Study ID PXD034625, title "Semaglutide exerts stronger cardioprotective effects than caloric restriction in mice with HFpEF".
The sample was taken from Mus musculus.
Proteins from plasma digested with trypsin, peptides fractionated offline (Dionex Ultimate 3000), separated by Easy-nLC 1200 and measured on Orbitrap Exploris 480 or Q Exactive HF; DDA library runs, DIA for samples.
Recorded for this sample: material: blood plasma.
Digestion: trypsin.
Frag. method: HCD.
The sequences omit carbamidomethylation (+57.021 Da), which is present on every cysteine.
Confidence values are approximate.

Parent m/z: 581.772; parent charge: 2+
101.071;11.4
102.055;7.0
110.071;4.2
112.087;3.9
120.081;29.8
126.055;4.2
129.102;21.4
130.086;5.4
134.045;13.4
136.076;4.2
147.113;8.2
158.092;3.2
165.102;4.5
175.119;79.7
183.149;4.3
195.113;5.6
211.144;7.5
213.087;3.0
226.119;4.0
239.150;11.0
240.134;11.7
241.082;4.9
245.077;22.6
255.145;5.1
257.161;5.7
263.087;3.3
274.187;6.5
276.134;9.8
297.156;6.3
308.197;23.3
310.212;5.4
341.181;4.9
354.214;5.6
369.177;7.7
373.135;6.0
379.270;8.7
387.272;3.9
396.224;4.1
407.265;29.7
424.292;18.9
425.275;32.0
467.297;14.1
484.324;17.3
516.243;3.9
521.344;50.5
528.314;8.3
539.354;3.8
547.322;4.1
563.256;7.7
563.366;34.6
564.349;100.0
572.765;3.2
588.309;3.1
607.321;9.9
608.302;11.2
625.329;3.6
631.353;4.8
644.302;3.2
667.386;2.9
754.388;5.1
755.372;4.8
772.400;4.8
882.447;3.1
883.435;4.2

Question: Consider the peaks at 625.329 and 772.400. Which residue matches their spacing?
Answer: The match is phenylalanine (F): gap 147.071, residue mass 147.068.

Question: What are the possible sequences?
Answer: QKPDGVFQED [almost certain, 99%]

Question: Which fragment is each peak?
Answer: {"101.07": "a1+", "102.06": "imm. E", "120.08": "imm. F", "134.05": "y1+", "239.15": "b2-H2O+", "240.13": "b2-NH3+", "245.08": "y2-H2O+", "257.16": "b2+", "263.09": "y2+", "341.18": "int. KPD", "354.21": "b3+", "369.18": "int. PDGV", "373.14": "y3-H2O+", "516.24": "int. PDGVF", "572.77": "prec-H2O++", "607.32": "b6-H2O+", "608.30": "b6-NH3+", "625.33": "b6+", "644.30": "int. PDGVFQ", "754.39": "b7-H2O+", "755.37": "b7-NH3+", "772.40": "b7+", "882.45": "b8-H2O+", "883.44": "b8-NH3+"}

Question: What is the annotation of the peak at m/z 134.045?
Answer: The identity of the m/z 134.045 peak is y1+: the last residue (D), charge 1+.

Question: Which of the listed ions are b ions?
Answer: b2, b3, b6 and b7.

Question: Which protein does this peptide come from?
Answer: Complement C3 (C3, P01027), residues 1112 to 1121.

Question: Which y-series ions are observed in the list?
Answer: y1 and y2.